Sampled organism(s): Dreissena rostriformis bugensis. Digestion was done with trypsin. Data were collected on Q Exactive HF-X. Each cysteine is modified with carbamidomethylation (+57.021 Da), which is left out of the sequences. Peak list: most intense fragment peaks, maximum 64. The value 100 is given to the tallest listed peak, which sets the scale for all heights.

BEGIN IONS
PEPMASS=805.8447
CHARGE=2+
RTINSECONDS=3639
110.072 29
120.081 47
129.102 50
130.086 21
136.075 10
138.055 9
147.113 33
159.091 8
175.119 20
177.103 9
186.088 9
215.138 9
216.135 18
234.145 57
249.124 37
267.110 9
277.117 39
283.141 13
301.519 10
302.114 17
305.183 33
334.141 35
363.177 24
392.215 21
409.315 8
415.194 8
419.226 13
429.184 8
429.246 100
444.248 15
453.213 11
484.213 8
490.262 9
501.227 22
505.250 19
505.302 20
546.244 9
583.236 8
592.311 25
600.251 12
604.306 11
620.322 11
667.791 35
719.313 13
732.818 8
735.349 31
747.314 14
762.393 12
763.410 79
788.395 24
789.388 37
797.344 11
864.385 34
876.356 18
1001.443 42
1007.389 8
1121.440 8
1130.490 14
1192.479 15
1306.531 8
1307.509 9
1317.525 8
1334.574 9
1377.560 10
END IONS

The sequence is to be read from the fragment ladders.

The neutral mass is 1609.675 Da for the 2+ precursor at m/z 805.8447.

Beginning at water plus a proton (19.018), read the y ions from the C-terminus:
y1 147.113: +128.095 = K
y2 234.145: +87.032 = S
y3 305.183: +71.038 = A
y4 419.226: +114.043 = N
y5 490.262: +71.036 = A
y6 604.306: +114.044 = N
y7 735.349: +131.043 = M
y8 864.385: +129.036 = E
y9 1001.443: +137.058 = H
y10 1130.490: +129.047 = E
y12 1334.574: +204.084 = possibly F + G (order not shown)
Beyond the last y ion, up to the whole peptide (MH+): 276.11 = possibly E + F (order not shown)

b ladder from the N-terminus, baseline proton = 1.007:
b2 277.117: +276.110 = possibly E + F (order not shown)
b3 334.141: +57.024 = G
b? 747.314: +413.173 = an unread stretch
b? 876.356: +129.042 = E
b? 1007.389: +131.033 = M
b? 1121.440: +114.051 = N
b? 1192.479: +71.039 = A
b? 1306.531: +114.052 = N
b? 1377.560: +71.029 = A
(MH+ - H2O) less the final b ion: 215.11 = possibly K + S (order not shown)

Given the precursor mass, the b ion at 334.141 and the y ion at 1130.490 break bonds that are 147.06 apart: F

Reading, N- to C-terminus: <276.110>GFEHEMNANASK (unresolved stretches are given as masses).

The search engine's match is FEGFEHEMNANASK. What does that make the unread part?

FE accounts for the 276.110 gap (calc. 276.111).
The peptide's calculated mass is 1609.683 Da.

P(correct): 0.99
Fragment matches: immonium H = 110.072, immonium F = 120.081, y1-H2O = 129.102, y1-NH3 = 130.086, y1 = 147.113, int. NA = 186.088, y2-H2O = 216.135, y2 = 234.145, a2 = 249.124, int. EH = 267.110, b2 = 277.117, y3 = 305.183, b3 = 334.141, y4 = 419.226, y5 = 490.262, y9²⁺ = 501.227, y6 = 604.306, y12²⁺ = 667.791, a6 = 719.313, y7 = 735.349, b6 = 747.314, precursor-NH3²⁺ = 797.344, y8 = 864.385, b7 = 876.356, y9 = 1001.443, b8 = 1007.389, b9 = 1121.440, y10 = 1130.490, b10 = 1192.479, b11 = 1306.531, y12 = 1334.574, b12 = 1377.560